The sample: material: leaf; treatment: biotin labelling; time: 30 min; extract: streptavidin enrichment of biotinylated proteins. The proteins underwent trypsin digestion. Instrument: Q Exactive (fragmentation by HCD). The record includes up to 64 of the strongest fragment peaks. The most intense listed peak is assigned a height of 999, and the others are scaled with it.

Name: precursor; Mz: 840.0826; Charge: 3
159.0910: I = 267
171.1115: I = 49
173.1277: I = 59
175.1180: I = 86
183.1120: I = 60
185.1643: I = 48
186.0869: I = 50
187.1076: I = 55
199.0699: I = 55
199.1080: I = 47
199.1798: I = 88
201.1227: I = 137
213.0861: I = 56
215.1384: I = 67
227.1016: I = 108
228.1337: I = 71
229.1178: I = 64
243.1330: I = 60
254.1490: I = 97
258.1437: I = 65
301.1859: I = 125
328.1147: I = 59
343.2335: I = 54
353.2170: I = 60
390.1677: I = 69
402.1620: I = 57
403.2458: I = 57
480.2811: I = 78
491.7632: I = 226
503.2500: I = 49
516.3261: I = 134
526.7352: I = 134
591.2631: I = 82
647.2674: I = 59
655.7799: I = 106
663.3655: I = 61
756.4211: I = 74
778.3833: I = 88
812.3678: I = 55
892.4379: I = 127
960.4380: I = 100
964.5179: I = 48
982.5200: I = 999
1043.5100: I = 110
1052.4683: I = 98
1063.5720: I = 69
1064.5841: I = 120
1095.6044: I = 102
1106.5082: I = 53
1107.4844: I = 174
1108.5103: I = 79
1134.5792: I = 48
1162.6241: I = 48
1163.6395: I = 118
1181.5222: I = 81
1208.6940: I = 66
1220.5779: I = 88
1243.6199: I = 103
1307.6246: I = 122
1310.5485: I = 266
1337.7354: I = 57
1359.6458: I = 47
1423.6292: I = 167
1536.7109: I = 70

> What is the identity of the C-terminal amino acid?
Lysine (K).

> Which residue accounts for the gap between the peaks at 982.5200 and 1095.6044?
With a residue mass of 113.0841, leucine or isoleucine (L/I) matches the gap of 113.0844.

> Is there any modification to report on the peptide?
Yes (oxidation on M5 and carbamidomethylation on C8).

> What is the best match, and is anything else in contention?
RVFIM[+15.9949]DNC[+57.0215]EELIPEYLSFVK
How sure: 99%
Next best: none

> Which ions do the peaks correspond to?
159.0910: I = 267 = unassigned
171.1115: I = 49 = unassigned
173.1277: I = 59 = internal-LS-CO
175.1180: I = 86 = unassigned
183.1120: I = 60 = internal-LS-H2O
185.1643: I = 48 = unassigned
186.0869: I = 50 = unassigned
187.1076: I = 55 = unassigned
199.0699: I = 55 = unassigned
199.1080: I = 47 = internal-PE-CO
199.1798: I = 88 = unassigned
201.1227: I = 137 = internal-LS
213.0861: I = 56 = unassigned
215.1384: I = 67 = internal-EL-CO
227.1016: I = 108 = internal-PE
228.1337: I = 71 = unassigned
229.1178: I = 64 = unassigned
243.1330: I = 60 = internal-EL
254.1490: I = 97 = unassigned
258.1437: I = 65 = unassigned
301.1859: I = 125 = unassigned
328.1147: I = 59 = unassigned
343.2335: I = 54 = unassigned
353.2170: I = 60 = unassigned
390.1677: I = 69 = internal-PEY
402.1620: I = 57 = unassigned
403.2458: I = 57 = b3
480.2811: I = 78 = y4
491.7632: I = 226 = y8^2
503.2500: I = 49 = internal-IPEY
516.3261: I = 134 = b4
526.7352: I = 134 = b8^2
591.2631: I = 82 = b9^2
647.2674: I = 59 = b10-NH3^2
655.7799: I = 106 = b10^2
663.3655: I = 61 = b5
756.4211: I = 74 = y6
778.3833: I = 88 = b6
812.3678: I = 55 = unassigned
892.4379: I = 127 = b7
960.4380: I = 100 = unassigned
964.5179: I = 48 = y8-H2O
982.5200: I = 999 = y8
1043.5100: I = 110 = unassigned
1052.4683: I = 98 = b8
1063.5720: I = 69 = unassigned
1064.5841: I = 120 = unassigned
1095.6044: I = 102 = y9
1106.5082: I = 53 = unassigned
1107.4844: I = 174 = unassigned
1108.5103: I = 79 = unassigned
1134.5792: I = 48 = unassigned
1162.6241: I = 48 = unassigned
1163.6395: I = 118 = unassigned
1181.5222: I = 81 = b9
1208.6940: I = 66 = y10
1220.5779: I = 88 = unassigned
1243.6199: I = 103 = unassigned
1307.6246: I = 122 = unassigned
1310.5485: I = 266 = b10
1337.7354: I = 57 = y11
1359.6458: I = 47 = unassigned
1423.6292: I = 167 = b11
1536.7109: I = 70 = b12